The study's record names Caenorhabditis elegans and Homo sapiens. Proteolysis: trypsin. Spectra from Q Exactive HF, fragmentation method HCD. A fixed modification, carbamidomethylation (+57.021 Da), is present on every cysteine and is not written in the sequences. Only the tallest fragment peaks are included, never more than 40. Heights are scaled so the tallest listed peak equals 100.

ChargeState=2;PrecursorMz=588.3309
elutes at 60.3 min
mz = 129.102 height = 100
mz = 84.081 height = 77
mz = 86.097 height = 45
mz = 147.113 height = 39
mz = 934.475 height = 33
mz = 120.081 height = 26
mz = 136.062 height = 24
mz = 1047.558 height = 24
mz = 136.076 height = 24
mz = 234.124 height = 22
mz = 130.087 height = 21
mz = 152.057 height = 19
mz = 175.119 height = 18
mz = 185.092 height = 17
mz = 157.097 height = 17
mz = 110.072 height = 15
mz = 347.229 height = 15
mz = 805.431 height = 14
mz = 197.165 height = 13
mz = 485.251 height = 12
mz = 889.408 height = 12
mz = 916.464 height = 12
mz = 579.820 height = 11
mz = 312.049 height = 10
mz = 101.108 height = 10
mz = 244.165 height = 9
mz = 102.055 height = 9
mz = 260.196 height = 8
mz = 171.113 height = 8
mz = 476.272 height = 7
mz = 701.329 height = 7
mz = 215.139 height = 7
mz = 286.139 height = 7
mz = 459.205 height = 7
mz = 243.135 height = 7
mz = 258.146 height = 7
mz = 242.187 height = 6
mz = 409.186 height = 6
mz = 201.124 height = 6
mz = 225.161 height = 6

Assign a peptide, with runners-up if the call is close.
KLESELESIK
ID confidence: confident, 99%

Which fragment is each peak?
* 84.081 = immonium K-NH3
* 86.097 = immonium L/I
* 101.108 = a1
* 102.055 = immonium E
* 129.102 = y1-H2O
* 130.087 = y1-NH3
* 147.113 = y1
* 225.161 = b2-NH3
* 242.187 = b2
* 260.196 = y2
* 347.229 = y3
* 476.272 = y4
* 579.820 = prec-NH3^2
* 805.431 = y7
* 916.464 = b8
* 934.475 = y8
* 1047.558 = y9

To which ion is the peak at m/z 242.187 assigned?
The ion at m/z 242.187 is b2, corresponding to the first 2 residues (KL), charge 1+.

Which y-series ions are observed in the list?
y1, y2, y3, y4, y7, y8 and y9.